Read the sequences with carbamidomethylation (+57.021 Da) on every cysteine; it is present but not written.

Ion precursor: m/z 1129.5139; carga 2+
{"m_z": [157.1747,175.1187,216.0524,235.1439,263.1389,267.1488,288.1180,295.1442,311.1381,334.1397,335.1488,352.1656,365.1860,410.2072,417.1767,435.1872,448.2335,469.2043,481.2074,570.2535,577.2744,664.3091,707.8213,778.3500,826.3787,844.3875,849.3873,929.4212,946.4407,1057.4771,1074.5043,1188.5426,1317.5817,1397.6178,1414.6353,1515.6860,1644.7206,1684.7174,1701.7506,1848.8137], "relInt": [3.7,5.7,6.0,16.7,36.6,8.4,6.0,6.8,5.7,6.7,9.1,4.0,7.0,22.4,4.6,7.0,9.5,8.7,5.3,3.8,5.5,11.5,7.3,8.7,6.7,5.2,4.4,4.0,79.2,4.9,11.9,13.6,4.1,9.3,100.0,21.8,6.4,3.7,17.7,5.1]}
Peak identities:
1414.6353 y12
946.4407 y8
263.1389 b2
410.2072 b3
1515.6860 y13
1701.7506 y15
235.1439 a2
1188.5426 y10
1074.5043 y9
664.3091 y5
448.2335 y3
1397.6178 y12-NH3
335.1488 y2
469.2043 int. PENQ
778.3500 y6
267.1488 int. FF-CO
707.8213 y12++
435.1872 int. FGET
295.1442 int. FF
826.3787 b7-H2O
334.1397 int. FGE
1644.7206 y14
288.1180 int. GET
311.1381 int. YF
175.1187 y1
577.2744 y4
481.2074 int. FFGE
844.3875 b7
1848.8137 y16
1057.4771 y9-NH3
849.3873 y7
1317.5817 y11
352.1656 int. FFG
929.4212 y8-NH3
1684.7174 y15-NH3
Possible peptides: {"VYFFGETPENQPANSELCR": "99%"}
Precursor error: +1.0 ppm | Intensity explained: 95%

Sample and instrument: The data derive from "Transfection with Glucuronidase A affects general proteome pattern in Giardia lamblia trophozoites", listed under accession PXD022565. The sample was sourced from Giardia duodenalis assemblage B. Conditions of this sample: strain: WBC6; material: trophozoites; genotype: wild type (untransfected); medium: modified TYI-S-33. Enzyme: trypsin. Note that the data were acquired on Q Exactive HF with HCD fragmentation.